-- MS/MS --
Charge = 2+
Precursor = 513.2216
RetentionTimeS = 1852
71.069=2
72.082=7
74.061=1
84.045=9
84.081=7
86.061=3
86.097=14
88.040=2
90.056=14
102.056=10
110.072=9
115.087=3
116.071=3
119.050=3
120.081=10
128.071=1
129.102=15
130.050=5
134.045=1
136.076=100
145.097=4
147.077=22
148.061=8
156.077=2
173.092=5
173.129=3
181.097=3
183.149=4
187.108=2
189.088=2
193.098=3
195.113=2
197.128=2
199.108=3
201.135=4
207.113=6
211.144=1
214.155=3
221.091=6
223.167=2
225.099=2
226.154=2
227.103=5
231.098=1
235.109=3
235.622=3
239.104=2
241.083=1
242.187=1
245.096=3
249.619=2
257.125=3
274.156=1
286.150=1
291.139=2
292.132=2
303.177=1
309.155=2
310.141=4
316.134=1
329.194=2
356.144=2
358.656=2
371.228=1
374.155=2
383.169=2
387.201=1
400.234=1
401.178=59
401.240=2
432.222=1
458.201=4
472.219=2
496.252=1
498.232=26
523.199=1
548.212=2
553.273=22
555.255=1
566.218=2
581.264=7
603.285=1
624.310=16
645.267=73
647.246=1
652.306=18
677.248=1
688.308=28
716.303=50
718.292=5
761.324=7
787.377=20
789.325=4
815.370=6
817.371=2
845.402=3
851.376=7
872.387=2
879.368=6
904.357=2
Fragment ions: 90.056 y1, 147.077 y2, 310.141 y3, 286.150 b2, 401.178 b3, 498.232 b4, 249.619 b4^2, 645.267 b5, 716.303 b6, 358.656 b6^2, 879.368 b7, 383.169 b3-H2O, 652.306 b6-CH4SO, 815.370 b7-CH4SO, 872.387 b8-CH4SO, 688.308 a6, 851.376 a7, 193.098 int YG-CO, 207.113 int AY-CO, 221.091 int YG, 235.109 int AY, 245.096 int PM(+15.99), 316.134 int PM(+15.99)A, 84.045 immonium E-H2O, 88.040 immonium D, 102.056 immonium E, 136.076 immonium Y
Likeliest peptide: REDPM(+15.99)AYGA
Estimated probability: 99%
Elemental formula: C42H64N12O16S
Calculated mass: 1024.4284 Da
Error: +0.2 ppm
Cleavages seen: 7 of 8
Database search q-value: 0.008
Species: Homo sapiens
Measured neutral mass: 1024.429 Da

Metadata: The sample is from Homo sapiens. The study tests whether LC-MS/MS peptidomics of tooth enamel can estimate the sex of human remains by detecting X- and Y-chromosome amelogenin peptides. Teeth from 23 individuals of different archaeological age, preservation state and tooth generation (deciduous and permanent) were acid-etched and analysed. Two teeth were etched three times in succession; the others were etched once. Sample conditions: material: tooth enamel (archaeological remains). Note that the peptides were measured with no protease digestion. MS/MS acquired on Q Exactive.